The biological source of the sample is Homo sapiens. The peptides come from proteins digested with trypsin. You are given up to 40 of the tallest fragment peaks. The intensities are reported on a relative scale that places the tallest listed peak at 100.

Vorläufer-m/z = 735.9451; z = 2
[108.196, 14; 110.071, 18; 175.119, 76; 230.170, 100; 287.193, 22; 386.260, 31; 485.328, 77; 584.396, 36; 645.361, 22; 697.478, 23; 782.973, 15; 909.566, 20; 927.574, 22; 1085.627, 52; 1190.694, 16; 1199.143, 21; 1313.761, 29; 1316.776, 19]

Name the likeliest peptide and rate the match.
#1 (tmt)-GVVVLETLAGQR: high, 99%

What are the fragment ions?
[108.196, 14 [?]; 110.071, 18 [?]; 175.119, 76 [y1]; 230.170, 100 [cleaved tag]; 287.193, 22 [b1]; 386.260, 31 [b2]; 485.328, 77 [b3]; 584.396, 36 [b4]; 645.361, 22 [y6]; 697.478, 23 [b5]; 782.973, 15 [?]; 909.566, 20 [b7-H2O]; 927.574, 22 [b7]; 1085.627, 52 [y10]; 1190.694, 16 [?]; 1199.143, 21 [?]; 1313.761, 29 [?]; 1316.776, 19 [?]]

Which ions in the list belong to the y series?
y1, y6 and y10.

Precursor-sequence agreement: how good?
Error -0.8 ppm vs. calculated m/z 735.9457.

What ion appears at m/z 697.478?
For m/z 697.478, the assignment is b5: the first 5 residues (GVVVL), charge 1+.